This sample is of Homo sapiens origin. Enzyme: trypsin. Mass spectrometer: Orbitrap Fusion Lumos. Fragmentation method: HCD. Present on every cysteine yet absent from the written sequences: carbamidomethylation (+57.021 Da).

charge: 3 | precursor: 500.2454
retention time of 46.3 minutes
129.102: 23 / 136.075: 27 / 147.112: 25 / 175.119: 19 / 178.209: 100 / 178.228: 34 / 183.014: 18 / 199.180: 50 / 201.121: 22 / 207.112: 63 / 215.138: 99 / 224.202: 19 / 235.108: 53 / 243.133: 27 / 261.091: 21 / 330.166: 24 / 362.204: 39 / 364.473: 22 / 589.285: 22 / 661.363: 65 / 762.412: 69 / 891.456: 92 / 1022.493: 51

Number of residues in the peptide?
Number of residues: 13.

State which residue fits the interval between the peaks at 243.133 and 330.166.
Between the peaks lies a gap of 87.033, matching serine (S), for which the residue mass is 87.032.

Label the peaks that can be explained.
{"a2+": 215.138, "y8+": 891.456, "y7+": 762.412, "y6+": 661.363, "int SF-CO": 207.112, "int SF": 235.108, "y9+": 1022.493, "y4+": 362.204, "b2+": 243.133, "y1+": 147.112, "b3+": 330.166, "y1-H2O+": 129.102, "int ME": 261.091}

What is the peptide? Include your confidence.
1. LESFMETGK(+114.04)GASK | 0.99

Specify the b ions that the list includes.
b2 and b3.

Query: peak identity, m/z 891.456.
The ion at m/z 891.456 is y8+, corresponding to the last 8 residues (ETGKGASK), charge 1+.

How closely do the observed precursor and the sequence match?
That is an error of +0.7 ppm, since the calculated m/z is 500.2451.